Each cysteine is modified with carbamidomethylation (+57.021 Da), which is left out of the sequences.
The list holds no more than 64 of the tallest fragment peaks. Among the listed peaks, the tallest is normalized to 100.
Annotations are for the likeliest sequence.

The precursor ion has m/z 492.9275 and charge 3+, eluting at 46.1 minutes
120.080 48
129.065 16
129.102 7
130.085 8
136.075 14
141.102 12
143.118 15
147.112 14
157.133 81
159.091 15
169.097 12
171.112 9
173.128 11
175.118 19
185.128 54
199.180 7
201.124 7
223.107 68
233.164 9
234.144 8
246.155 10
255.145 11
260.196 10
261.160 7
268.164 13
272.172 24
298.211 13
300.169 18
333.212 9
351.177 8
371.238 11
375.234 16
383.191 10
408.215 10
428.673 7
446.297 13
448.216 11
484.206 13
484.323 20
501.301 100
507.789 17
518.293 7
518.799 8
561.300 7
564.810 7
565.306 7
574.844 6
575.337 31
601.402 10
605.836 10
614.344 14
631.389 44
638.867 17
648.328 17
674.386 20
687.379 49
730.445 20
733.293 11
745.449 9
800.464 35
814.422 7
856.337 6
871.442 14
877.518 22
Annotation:
* 175.118 = y1
* 272.172 = y2
* 371.238 = y3
* 484.323 = y4
* 631.389 = y5
* 201.124 = b2
* 733.293 = b7
* 255.145 = y2-17
* 173.128 = a2
* 120.080 = imm F
Top hit: ISSSDNEIFLVPR
How sure: 99%
Alternative assignments: nothing close
Modifications: none
Formula: C65H105N17O22
Precursor mass error: -0.9 ppm
Intensity explained: 18%
Bonds covered: 7 of 12
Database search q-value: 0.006
Source protein: Skp1-related protein (skr-1, G5ECU1)
Neutral mass: 1475.761 Da

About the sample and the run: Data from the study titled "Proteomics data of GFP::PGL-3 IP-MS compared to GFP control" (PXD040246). The sample material stems from Caenorhabditis elegans. The sample: material: embryos; treatment: heat stress (26 °C); extract: GFP-Trap immunoprecipitation. Cleaved with trypsin. Instrument: Orbitrap Exploris 480, HCD.